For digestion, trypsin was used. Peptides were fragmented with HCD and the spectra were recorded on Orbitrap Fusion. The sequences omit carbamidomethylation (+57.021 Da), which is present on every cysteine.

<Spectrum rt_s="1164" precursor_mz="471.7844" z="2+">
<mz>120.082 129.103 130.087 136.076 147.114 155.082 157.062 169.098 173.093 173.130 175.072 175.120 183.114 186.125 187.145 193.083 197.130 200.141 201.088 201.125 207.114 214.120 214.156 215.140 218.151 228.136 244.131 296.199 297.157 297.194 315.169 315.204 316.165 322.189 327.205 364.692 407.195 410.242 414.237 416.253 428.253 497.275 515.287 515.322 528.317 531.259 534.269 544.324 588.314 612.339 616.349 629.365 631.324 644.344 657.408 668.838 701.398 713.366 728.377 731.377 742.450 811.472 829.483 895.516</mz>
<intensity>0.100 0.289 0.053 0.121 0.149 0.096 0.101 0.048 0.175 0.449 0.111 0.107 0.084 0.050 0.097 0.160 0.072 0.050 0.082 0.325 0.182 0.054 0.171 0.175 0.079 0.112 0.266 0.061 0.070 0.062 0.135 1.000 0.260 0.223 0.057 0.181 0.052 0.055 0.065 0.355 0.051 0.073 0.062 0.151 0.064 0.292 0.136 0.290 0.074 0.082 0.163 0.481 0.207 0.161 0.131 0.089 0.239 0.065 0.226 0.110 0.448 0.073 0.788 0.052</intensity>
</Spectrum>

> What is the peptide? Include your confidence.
{"ISLNVTPAK": "almost certain, 99%"}

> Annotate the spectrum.
147.114  y1 +K
218.151  y2 +A
315.204  y3 +P
416.253  y4 +T
515.322  y5 +V
629.365  y6 +N
742.450  y7 +L
829.483  y8 +S
201.125  b2 +IS
428.253  b4 +LN
129.103  y1-18
130.087  y1-17
200.141  y2-18
297.194  y3-18
612.339  y6-17
811.472  y8-18
183.114  b2-18
296.199  b3-18
410.242  b4-18
173.130  a2
169.098  int PA
186.125  int NV-28
214.120  int NV
228.136  int LN
297.157  int SLN-18
315.169  int SLN
327.205  int LNV
414.237  int SLNV